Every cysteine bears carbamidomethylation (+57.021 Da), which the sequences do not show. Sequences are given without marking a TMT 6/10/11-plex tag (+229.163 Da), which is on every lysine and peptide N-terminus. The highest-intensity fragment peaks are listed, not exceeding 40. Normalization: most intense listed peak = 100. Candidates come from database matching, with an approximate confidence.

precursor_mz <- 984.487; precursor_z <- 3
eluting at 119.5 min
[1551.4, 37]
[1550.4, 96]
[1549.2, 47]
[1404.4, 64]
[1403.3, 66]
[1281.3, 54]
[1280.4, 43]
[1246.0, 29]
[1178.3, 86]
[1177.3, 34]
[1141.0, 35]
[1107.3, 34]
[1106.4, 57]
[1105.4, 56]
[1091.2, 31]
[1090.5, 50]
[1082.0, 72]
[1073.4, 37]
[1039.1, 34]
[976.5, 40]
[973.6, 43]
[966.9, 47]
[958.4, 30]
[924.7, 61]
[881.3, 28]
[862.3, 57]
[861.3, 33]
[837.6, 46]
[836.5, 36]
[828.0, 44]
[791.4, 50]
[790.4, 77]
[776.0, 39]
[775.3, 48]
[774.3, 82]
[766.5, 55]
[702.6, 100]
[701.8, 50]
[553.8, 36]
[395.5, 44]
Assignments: 1178.3 [b_20++]; 774.3 [b_4]; 790.4 [y_5]; 1106.4 [b_7]; 1105.4 [y_8]; 791.4 [y_5 13C]; 701.8 [y_11++]; 1280.4 [b_9 or y_22++]; 836.5 [y_14++]; 1107.3 [b_7 13C]
Ranking:
- YAYFN(deam)GCSSPTAPLSPMSPPGYK	weak

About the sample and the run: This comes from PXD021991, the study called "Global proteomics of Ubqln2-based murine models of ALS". The study covers Homo sapiens and Mus musculus. The sample: material: hippocampus; tmt channels: Ubqln2 knockout and wild type littermates mixed; method: TMT10-plex SPS-MS3, Orbitrap Fusion; fraction: 2. Protein cleavage by trypsin. Which fragmentation method? CID. The fragment scans are low resolution (about ±0.5 m/z).